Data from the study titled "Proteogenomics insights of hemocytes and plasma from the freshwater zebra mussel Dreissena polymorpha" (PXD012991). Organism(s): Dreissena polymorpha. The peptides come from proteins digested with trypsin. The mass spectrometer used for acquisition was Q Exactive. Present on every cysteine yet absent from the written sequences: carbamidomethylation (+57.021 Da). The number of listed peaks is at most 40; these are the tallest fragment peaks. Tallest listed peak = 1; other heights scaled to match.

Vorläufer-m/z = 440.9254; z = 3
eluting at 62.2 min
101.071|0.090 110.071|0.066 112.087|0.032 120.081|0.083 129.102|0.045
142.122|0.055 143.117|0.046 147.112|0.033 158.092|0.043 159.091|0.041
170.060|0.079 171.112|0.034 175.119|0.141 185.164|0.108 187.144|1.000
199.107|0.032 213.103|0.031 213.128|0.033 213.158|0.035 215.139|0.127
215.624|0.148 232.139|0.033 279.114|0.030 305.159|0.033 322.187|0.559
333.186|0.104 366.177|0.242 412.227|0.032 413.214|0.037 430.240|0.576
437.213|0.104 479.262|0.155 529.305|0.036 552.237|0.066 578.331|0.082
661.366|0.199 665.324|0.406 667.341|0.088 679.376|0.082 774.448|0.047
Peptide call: DLHIVTIVPTGR
Confidence: firm
Runners-up: nothing close
Modifications: none
Chemical formula: C59H101N17O17
Precursor mass error: -1.3 ppm
Matched intensity: 39%
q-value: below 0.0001
Protein: Protein phosphatase 1 regulatory subunit 12B (DPMN_180889, A0A9D4DCT4)
Location: 304-315
Protein's organism: Dreissena polymorpha
Residues whose order the peaks leave open: D1-H3
Peaks accounted for: {"imm(H)": 110.071, "imm(R-17)": 112.087, "y1-17": 158.092, "y1": 175.119, "y4^2": 215.624, "y2": 232.139, "y3": 333.186, "b3": 366.177, "y4-18": 412.227, "y4-17": 413.214, "y4": 430.240, "b4": 479.262, "y5": 529.305, "b5": 578.331, "b6-18": 661.366, "b6": 679.376, "b7-18": 774.448}